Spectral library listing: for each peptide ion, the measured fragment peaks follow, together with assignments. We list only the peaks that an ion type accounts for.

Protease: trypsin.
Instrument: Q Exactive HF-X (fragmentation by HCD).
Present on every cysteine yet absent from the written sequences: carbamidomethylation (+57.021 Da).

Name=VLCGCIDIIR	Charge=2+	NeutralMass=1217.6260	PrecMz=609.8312
# mass | Abundance | Ion
1006.494 | 1.00 | y8+
989.464 | 0.07 | y8-NH3+
846.462 | 0.85 | y7+
789.440 | 0.22 | y6+
629.407 | 0.20 | y5+
560.295 | 0.06 | y9++
516.322 | 0.27 | y4+
503.750 | 0.32 | y8++
494.746 | 0.07 | y8-H2O++
401.293 | 0.21 | y3+
378.095 | 0.14 | CGC internal
373.197 | 0.08 | b3+
288.207 | 0.17 | y2+
213.163 | 0.33 | b2+
185.167 | 0.86 | a2+
175.121 | 0.33 | y1+
133.045 | 0.46 | immonium C(cam)
Conf.: 0.99

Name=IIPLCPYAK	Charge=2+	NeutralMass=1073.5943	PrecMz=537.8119
# mass | Abundance | Ion
848.444 | 0.70 | y7+
751.391 | 0.19 | y6+
702.333 | 0.07 | PLCPYA internal
694.400 | 0.01 | b6+
638.305 | 0.40 | y5+
631.300 | 0.04 | PLCPY internal
621.280 | 0.05 | y5-NH3+
597.346 | 0.01 | b5+
528.809 | 0.01 | parent-H2O++
492.198 | 0.04 | CPYA internal
478.273 | 0.34 | y4+
461.247 | 0.03 | y4-NH3+
460.260 | 0.02 | y4-H2O+
424.726 | 1.00 | y7++
421.160 | 0.03 | CPY internal
381.220 | 0.03 | y3+
371.178 | 0.17 | PLC internal
332.164 | 0.03 | PYA internal
261.126 | 0.03 | PY internal
233.131 | 0.02 | PY-CO internal
227.179 | 0.17 | b2+
218.153 | 0.05 | y2+
211.147 | 0.14 | IP internal
201.126 | 0.01 | y2-NH3+
200.142 | 0.01 | y2-H2O+
199.183 | 0.74 | a2+
183.152 | 0.29 | IP-CO internal
147.115 | 0.11 | y1+
136.078 | 0.05 | immonium Y
133.045 | 0.02 | immonium C(cam)
130.089 | 0.05 | y1-NH3+
129.104 | 0.19 | y1-H2O+
Conf.: 0.99

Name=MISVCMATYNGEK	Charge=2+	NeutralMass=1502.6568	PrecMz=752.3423
# mass | Abundance | Ion
1259.557 | 0.34 | y11+
1242.527 | 0.03 | y11-NH3+
1172.521 | 0.10 | y10+
1073.452 | 0.38 | y9+
913.420 | 0.20 | y8+
782.379 | 0.23 | y7+
711.340 | 0.17 | y6+
610.293 | 0.10 | y5+
537.229 | 0.07 | y9++
528.229 | 0.03 | y9-H2O++
447.224 | 0.11 | y4+
413.231 | 0.08 | b4-H2O+
363.120 | 0.04 | CMA internal
347.142 | 0.08 | SVC internal
336.160 | 0.07 | ATY internal
333.179 | 0.07 | y3+
332.168 | 0.18 | b3+
318.149 | 0.13 | ATY-H2O internal
314.156 | 0.25 | b3-H2O+
245.135 | 0.31 | b2+
217.140 | 1.00 | a2+
147.115 | 0.09 | y1+
136.078 | 0.03 | immonium Y
133.045 | 0.08 | immonium C(cam)
130.088 | 0.03 | y1-NH3+
129.104 | 0.08 | y1-H2O+
104.055 | 0.14 | immonium M
102.057 | 0.06 | immonium E
Conf.: 0.90

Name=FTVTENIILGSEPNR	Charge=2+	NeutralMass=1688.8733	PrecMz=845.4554
# mass | Abundance | Ion
1441.779 | 0.10 | y13+
1342.714 | 0.39 | y12+
1241.665 | 0.24 | y11+
1112.621 | 0.38 | y10+
998.575 | 0.24 | y9+
900.500 | 0.05 | b8-H2O+
885.492 | 1.00 | y8+
836.448 | 0.04 | parent-H2O++
805.418 | 0.13 | b7+
787.414 | 0.13 | b7-H2O+
772.405 | 0.79 | y7+
692.330 | 0.06 | b6+
675.310 | 0.08 | b6-NH3+
659.320 | 0.90 | y6+
602.299 | 0.19 | y5+
560.279 | 0.06 | b5-H2O+
515.265 | 0.18 | y4+
458.232 | 0.09 | TENI internal
449.247 | 0.09 | b4+
431.233 | 0.10 | b4-H2O+
386.220 | 0.35 | y3+
369.189 | 0.07 | y3-NH3+
345.145 | 0.08 | TEN internal
341.223 | 0.92 | NII internal
330.187 | 0.23 | b3-H2O+
249.127 | 0.24 | b2+
231.117 | 0.31 | b2-H2O+
221.131 | 0.15 | a2+
175.122 | 0.10 | y1+
120.083 | 0.23 | immonium F
Conf.: 0.99

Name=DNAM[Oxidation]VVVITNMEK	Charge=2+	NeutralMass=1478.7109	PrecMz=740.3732
# mass | Abundance | Ion
1179.632 | 0.11 | y10+
1032.597 | 0.55 | y9+
933.521 | 1.00 | y8+
834.450 | 0.96 | y7+
735.378 | 0.59 | y6+
728.343 | 0.09 | b7-NH3+
708.376 | 0.27 | parent-CH4SO++
629.274 | 0.10 | b6-NH3+
622.294 | 0.54 | y5+
547.227 | 0.25 | b5+
530.197 | 0.14 | b5-NH3+
521.246 | 0.21 | y4+
519.230 | 0.07 | a5+
448.153 | 0.59 | b4+
431.130 | 0.33 | b4-NH3+
407.200 | 0.11 | y3+
346.184 | 0.09 | M[Oxidation]VV internal
318.152 | 0.13 | AM[Oxidation]V internal
301.118 | 0.68 | b3+
284.092 | 0.09 | b3-NH3+
283.109 | 0.10 | b3-H2O+
258.150 | 0.07 | y2-H2O+
230.081 | 0.44 | b2+
202.085 | 0.08 | a2+
147.115 | 0.20 | y1+
129.104 | 0.20 | y1-H2O+
Conf.: 0.99